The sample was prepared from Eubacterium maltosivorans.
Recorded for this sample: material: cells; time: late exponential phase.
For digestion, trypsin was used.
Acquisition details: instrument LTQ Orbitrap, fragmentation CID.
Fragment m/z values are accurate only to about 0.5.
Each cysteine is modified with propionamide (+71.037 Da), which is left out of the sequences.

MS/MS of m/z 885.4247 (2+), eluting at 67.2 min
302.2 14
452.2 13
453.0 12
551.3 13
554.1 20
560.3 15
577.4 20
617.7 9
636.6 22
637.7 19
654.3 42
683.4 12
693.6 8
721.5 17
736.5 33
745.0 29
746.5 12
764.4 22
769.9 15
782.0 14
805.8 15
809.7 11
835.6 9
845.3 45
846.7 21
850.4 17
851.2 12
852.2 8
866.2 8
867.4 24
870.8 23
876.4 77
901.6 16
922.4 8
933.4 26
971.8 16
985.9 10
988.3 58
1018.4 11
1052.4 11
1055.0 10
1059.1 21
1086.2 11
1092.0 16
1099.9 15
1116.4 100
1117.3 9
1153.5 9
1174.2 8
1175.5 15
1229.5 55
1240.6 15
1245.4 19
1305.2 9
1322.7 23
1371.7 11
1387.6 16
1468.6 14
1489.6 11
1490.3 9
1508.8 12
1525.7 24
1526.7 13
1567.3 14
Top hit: APLTGTIGASNSGGHFGPE
Chance of being right: 99%
Could also be: nothing close
Precursor error: -1.8 ppm; Cleavages seen: 7 of 18; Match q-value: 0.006; Protein match: Aldehyde ferredoxin oxidoreductase (CPZ25_002030, A0A4P9C438); Cleavage: one end was not made by the enzyme; Order taken from the database: A1-L3, G5-T6, G8-A9, S10-F16, P18-E19
What each peak is:
- 302.2: y3
- 988.3: y10
- 1116.4: y12
- 1229.5: y13
- 1387.6: y15
- 745.0: y16^2+
- 654.3: b7
- 1468.6: b16
- 1525.7: b17
- 764.4: b9-18
- 1052.4: b12-18
- 683.4: a8
- 876.4: precursor-18^2+
- 1117.3: y12 iso1
- 1526.7: b17 iso1